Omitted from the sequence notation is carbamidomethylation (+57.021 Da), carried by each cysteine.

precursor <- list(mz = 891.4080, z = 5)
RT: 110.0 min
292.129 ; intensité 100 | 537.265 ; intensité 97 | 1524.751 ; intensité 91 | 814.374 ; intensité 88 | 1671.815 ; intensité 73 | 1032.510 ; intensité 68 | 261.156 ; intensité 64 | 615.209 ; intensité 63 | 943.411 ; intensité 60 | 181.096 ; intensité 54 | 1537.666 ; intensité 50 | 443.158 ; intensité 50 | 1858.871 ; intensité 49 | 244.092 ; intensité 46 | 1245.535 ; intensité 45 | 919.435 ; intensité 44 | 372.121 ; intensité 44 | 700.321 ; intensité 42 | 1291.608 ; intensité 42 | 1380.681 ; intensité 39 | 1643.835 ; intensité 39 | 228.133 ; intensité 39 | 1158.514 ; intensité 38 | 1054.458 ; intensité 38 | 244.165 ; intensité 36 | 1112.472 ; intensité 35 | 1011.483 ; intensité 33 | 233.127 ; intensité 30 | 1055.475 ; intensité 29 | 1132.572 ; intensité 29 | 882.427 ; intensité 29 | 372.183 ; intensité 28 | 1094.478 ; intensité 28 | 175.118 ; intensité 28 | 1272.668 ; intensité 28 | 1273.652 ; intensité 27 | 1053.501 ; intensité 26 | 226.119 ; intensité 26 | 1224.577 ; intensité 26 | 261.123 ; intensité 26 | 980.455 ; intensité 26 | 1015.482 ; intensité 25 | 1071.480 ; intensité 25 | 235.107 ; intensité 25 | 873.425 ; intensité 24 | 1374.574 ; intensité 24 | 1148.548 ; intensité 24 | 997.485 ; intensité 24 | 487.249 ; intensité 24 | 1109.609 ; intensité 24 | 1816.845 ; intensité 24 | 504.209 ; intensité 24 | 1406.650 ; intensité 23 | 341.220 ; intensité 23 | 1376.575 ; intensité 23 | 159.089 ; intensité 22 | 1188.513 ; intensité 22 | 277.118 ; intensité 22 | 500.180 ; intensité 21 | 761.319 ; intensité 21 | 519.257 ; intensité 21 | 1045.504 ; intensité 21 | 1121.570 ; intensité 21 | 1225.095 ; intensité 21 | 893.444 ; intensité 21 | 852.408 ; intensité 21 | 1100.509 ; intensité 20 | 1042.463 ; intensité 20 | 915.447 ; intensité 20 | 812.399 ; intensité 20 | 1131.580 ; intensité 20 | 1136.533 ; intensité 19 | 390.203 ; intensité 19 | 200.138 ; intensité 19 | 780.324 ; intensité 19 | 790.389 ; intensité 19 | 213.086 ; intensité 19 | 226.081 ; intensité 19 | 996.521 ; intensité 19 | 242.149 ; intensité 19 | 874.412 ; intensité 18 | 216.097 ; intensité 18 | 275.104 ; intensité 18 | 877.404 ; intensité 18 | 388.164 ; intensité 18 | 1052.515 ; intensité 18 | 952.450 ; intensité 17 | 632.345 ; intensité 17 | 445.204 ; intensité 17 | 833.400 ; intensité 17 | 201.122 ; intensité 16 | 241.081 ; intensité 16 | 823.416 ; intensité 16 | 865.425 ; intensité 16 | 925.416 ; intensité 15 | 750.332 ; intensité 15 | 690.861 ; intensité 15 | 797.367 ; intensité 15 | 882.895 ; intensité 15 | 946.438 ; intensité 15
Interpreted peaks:
261.156  y2
390.203  y3
537.265  y4
700.321  y5
814.374  y6
943.411  y7
1071.480  y8
1158.514  y9
1245.535  y10
1374.574  y11
292.129  b2
519.257  b4
632.345  b5
996.521  b8
1109.609  b9
1272.668  b10
1524.751  b12
1671.815  b13
1224.577  b19++
946.438  b22+++
372.183  y3-H2O
925.416  y7-H2O
1054.458  y8-NH3
275.104  b2-NH3
1045.504  b16-H2O++
1643.835  a13
341.220  internal INI
504.209  internal PYEN
159.089  immonium W
Assignment: YQINILHNLYHDFWYSKPDPYENQESSQENYFENK (confident)
Molecular formula: C204H278N50O64; Calculated mass: 4452.0036 Da; Precursor error: +0.0 ppm; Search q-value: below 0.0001; Source protein: Uncharacterized protein (g.25370, A0A1B6FE22); Protein positions: 153-187; Residues the ladder does not order: Y1-Q2, I3-N4, L6-N8, H11-D12, W14-D19, P20-E22, N23-Q24, N34-K35

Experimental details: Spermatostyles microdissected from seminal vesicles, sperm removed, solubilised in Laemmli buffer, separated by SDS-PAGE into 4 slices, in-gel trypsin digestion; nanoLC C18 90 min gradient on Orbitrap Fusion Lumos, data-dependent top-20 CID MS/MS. The sample: organism: Cuerna striata; material: spermatostyles (pooled from several males); extract: SDS-PAGE gel slice, in-gel tryptic digest; fraction: gel slice 2. Proteolytic enzyme: trypsin. The mass spectrometer was Orbitrap Fusion Lumos.